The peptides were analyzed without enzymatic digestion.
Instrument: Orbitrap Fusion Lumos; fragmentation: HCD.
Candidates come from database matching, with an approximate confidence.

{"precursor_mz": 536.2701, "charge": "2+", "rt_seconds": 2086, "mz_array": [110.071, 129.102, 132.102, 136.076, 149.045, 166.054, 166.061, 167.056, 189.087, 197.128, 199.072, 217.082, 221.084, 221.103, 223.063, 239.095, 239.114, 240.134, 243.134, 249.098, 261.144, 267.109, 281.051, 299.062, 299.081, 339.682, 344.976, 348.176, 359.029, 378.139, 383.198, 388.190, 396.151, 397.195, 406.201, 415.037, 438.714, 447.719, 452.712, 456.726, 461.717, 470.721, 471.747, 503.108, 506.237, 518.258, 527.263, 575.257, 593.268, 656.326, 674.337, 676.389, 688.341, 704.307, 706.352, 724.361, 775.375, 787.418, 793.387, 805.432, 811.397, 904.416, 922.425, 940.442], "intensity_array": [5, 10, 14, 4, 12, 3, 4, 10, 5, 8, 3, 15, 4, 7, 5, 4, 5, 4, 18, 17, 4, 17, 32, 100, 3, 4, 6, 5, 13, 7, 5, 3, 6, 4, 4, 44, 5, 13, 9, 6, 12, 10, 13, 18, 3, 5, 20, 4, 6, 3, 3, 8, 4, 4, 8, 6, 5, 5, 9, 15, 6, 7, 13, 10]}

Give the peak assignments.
{"y1": 132.10, "y2": 261.14, "y3": 348.18, "y6": 676.39, "y7": 805.43, "y8++": 471.75, "b2": 267.11, "b3": 396.15, "b6": 724.36, "b7": 811.40, "b7++": 406.20, "b8": 940.44, "b8++": 470.72, "y2-H2O": 243.13, "y7-H2O": 787.42, "b2-H2O": 249.10, "b3-H2O": 378.14, "b4-H2O": 506.24, "b5-H2O": 593.27, "b6-H2O": 706.35, "b7-H2O": 793.39, "b7-H2O++": 397.20, "b8-H2O": 922.43, "b8-H2O++": 461.72, "a2": 239.11, "parent-H2O++": 527.26, "immonium H": 110.07}

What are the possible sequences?
EHEKSLSEI
Estimated confidence: almost certain

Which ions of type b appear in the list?
b2, b3, b6, b7 and b8.